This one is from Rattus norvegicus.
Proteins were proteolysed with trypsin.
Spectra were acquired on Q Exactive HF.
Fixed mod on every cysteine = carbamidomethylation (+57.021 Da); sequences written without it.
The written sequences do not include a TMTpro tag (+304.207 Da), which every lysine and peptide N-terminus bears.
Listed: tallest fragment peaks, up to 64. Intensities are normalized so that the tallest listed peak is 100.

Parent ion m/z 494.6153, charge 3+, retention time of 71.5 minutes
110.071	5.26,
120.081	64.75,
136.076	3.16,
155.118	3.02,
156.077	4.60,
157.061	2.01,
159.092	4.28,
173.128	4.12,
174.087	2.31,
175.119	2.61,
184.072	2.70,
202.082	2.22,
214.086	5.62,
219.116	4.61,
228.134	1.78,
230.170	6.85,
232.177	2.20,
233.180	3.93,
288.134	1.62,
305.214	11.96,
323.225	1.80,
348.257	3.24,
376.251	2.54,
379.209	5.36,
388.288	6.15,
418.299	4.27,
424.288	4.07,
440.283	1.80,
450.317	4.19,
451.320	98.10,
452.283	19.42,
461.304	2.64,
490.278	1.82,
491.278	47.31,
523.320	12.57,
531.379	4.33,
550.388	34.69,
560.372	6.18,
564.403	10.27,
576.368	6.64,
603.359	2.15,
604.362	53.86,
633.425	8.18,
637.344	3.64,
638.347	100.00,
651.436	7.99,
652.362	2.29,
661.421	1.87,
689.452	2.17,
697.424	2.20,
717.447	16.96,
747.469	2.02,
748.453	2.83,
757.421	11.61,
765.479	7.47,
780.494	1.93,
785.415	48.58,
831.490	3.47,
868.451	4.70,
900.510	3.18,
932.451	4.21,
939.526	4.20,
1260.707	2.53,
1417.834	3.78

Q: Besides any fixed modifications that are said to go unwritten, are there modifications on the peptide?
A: Yes, it has oxidation on M5.

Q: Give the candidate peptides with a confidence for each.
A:
1. FADFM[Oxidation]VK [0.99]

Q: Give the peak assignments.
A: y1 at 451.32; y2 at 550.39; y3 at 697.42; b1 at 452.28; b2 at 523.32; b3 at 638.35; b4 at 785.42; b5 at 932.45; y3-CH4SO at 633.43; y4-CH4SO at 780.49; b5-CH4SO at 868.45; a1 at 424.29; a4 at 757.42; immonium F at 120.08; cleaved tag at 305.21

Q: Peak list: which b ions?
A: b1, b2, b3, b4 and b5.

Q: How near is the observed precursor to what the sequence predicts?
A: Theoretical m/z = 494.6154, thus error = -0.3 ppm.